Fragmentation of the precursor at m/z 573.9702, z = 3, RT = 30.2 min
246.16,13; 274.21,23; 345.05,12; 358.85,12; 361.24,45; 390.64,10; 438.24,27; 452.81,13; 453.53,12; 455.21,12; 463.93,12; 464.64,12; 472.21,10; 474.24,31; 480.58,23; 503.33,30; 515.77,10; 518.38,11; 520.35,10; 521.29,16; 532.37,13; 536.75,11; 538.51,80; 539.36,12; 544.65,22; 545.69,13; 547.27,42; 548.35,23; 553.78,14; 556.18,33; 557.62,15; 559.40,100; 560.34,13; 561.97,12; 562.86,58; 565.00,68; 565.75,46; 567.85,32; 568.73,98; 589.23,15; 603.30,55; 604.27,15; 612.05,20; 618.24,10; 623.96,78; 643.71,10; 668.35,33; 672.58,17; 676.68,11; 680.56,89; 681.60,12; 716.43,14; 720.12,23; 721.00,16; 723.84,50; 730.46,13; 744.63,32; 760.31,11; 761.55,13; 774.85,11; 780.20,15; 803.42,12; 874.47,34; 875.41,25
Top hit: IREM[Oxidation]SIEELELSVR
Probability: 0.99
Modified residues: oxidation on M4
Formula: C72H126N20O26S
Calculated monoisotopic mass: 1718.8873 Da
Share of listed intensity explained: 32%
Protein: DNA-directed RNA polymerase subunit alpha (rpoA, A0A0U2WQZ9)
Location: 248-261
Organism: Eubacterium limosum
Precursor neutral mass: 1718.889 Da
Residues the ladder does not order: I1-E7, V13-R14
Fragment matches:
246.16,13 [?]; 274.21,23 [y2]; 345.05,12 [?]; 358.85,12 [y6++]; 361.24,45 [y3]; 390.64,10 [?]; 438.24,27 [b7++]; 452.81,13 [?]; 453.53,12 [?]; 455.21,12 [?]; 463.93,12 [?]; 464.64,12 [?]; 472.21,10 [?]; 474.24,31 [y4]; 480.58,23 [?]; 503.33,30 [?]; 515.77,10 [?]; 518.38,11 [?]; 520.35,10 [?]; 521.29,16 [?]; 532.37,13 [?]; 536.75,11 [?]; 538.51,80 [?]; 539.36,12 [?]; 544.65,22 [?]; 545.69,13 [?]; 547.27,42 [?]; 548.35,23 [?]; 553.78,14 [?]; 556.18,33 [?]; 557.62,15 [?]; 559.40,100 [b9++]; 560.34,13 [?]; 561.97,12 [?]; 562.86,58 [?]; 565.00,68 [?]; 565.75,46 [?]; 567.85,32 [?]; 568.73,98 [?]; 589.23,15 [?]; 603.30,55 [y5]; 604.27,15 [y5 isotope]; 612.05,20 [?]; 618.24,10 [?]; 623.96,78 [b10++]; 643.71,10 [?]; 668.35,33 [?]; 672.58,17 [?]; 676.68,11 [?]; 680.56,89 [b11++]; 681.60,12 [?]; 716.43,14 [y6]; 720.12,23 [?]; 721.00,16 [?]; 723.84,50 [b12++]; 730.46,13 [?]; 744.63,32 [?]; 760.31,11 [?]; 761.55,13 [?]; 774.85,11 [?]; 780.20,15 [?]; 803.42,12 [?]; 874.47,34 [?]; 875.41,25 [?]

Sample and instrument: The analysed material came from Eubacterium limosum. Experimental condition: strain: ATCC 8486; genome: CP019962.1; material: cells; treatment: gamma-butyrobetaine as growth substrate; dose: 50 mM; medium: defined anaerobic low salt medium. The protein sample was treated with trypsin for digestion. Instrument | Orbitrap Fusion. Expect fragment mass errors of up to 0.5 m/z.